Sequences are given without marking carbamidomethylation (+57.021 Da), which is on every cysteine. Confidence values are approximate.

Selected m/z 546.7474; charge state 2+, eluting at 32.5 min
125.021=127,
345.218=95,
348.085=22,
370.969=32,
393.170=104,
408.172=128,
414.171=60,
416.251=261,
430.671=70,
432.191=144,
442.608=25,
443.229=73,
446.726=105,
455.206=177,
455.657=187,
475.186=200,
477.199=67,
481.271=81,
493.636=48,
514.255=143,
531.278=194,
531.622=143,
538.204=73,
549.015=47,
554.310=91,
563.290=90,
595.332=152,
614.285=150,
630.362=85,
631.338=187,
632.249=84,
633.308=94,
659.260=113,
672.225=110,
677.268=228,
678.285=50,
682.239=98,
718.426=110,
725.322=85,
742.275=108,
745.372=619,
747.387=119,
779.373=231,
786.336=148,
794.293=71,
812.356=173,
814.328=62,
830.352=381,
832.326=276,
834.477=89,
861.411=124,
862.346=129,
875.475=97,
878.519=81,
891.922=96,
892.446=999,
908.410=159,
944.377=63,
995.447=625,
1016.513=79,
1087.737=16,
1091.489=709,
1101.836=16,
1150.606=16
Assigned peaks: y4 563.29; y6 +SE 779.37; y7 +E 908.41; y8 +S 995.45; b6 677.27; b7 +H 814.33; b6-H2O 659.26; b8-H2O++ 455.21; a7 786.34
Top hit: PSESEFHLF
Conf.: high
Also possible: n/a
Mods: none; Formula: C51H69N11O16; Theoretical neutral mass: 1091.4924 Da; Bonds covered: 6 of 8; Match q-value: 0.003; Organism: Periconia digitata; Neutral mass: 1091.480 Da; Peptide ends: one end was not made by the enzyme; Stretches of unproven order: S4-E5, L8-F9

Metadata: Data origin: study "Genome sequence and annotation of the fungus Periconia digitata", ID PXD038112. Species of origin: Periconia digitata. Sample conditions: strain: Y3 (CNCM I-4278); material: mycelium. Enzyme: trypsin. The peptides were measured on timsTOF Pro.